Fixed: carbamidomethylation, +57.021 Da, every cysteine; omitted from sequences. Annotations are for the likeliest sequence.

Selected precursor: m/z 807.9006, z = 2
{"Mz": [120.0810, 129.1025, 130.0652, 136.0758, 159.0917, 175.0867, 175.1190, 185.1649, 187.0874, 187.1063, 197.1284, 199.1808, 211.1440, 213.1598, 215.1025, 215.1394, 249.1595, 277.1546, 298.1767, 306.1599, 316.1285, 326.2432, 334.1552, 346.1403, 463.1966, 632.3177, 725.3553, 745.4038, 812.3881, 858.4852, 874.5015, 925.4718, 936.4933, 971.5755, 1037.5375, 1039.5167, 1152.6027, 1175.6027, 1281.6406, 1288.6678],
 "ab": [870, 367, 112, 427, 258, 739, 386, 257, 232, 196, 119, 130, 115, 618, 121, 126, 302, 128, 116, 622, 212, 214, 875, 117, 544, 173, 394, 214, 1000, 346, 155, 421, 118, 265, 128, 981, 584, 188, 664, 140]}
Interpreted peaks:
175.1190 → y1
725.3553 → y7
812.3881 → y8
925.4718 → y9
1039.5167 → y10
1152.6027 → y11
1281.6406 → y12
334.1552 → b2
463.1966 → b3
632.3177 → y12-H2O 2+
306.1599 → a2
316.1285 → internal-WE
120.0810 → imm F
159.0917 → imm W
Sequences that fit:
* FWEINLSGSSFTAR [near certain]
Modified residues: none
Molecular formula: C74H107N19O22
Precursor mass error: +1.8 ppm
Bond coverage: 7 of 13
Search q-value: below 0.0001
Protein match: WGR domain protein (MXAN_2892, Q1D8C0)
Protein positions: 14-27

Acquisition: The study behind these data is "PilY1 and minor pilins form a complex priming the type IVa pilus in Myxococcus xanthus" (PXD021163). The material is from Myxococcus xanthus DK 1622. Experimental condition: strain: DK1622 derivative. The digest was prepared with trypsin. Recorded on Q Exactive.